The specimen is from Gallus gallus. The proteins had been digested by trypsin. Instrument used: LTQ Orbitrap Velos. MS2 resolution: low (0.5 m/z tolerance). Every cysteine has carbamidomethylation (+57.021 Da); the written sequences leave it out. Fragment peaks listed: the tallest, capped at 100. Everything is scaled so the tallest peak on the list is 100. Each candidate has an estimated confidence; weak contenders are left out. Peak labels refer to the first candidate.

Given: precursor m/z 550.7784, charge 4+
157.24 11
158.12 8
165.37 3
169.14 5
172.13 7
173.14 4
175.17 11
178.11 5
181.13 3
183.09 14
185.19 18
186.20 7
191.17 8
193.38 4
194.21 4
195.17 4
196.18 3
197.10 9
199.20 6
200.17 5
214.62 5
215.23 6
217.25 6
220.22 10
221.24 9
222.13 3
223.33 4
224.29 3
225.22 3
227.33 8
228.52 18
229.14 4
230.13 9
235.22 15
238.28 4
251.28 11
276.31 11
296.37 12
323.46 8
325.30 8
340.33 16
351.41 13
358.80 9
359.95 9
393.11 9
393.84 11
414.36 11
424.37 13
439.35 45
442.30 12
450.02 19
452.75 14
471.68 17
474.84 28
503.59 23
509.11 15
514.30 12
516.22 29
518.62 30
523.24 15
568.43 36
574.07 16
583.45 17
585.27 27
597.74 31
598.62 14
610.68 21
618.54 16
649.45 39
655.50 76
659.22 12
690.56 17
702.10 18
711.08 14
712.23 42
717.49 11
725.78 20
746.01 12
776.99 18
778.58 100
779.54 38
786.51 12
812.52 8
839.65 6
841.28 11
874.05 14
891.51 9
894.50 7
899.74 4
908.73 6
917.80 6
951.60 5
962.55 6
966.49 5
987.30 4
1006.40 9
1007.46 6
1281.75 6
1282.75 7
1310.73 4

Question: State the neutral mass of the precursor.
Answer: 2199.084 Da, which is the difference m/z − 1.00728 multiplied by 4.

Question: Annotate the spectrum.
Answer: b3²⁺ = 220.22 | b2 = 276.31 | b5²⁺ = 325.30 | b3 = 439.35 | y9²⁺ = 516.22 | y10²⁺ = 597.74 | b5 = 649.45 | y11²⁺ = 655.50 | y12²⁺ = 712.23 | b6 = 778.58 | b6 isotope = 779.54 | b7 = 891.51

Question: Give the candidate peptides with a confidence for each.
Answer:
  KFYPLEIDYGQDEEAVRK	secure, 99%

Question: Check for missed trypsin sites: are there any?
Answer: 2, after K1 and R17.

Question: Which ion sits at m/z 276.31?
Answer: m/z 276.31 is due to b2, that is, the first 2 residues (KF), charge 1+.

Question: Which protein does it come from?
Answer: Poly [ADP-ribose] polymerase 1 (PARP1, P26446), residues 634 to 651.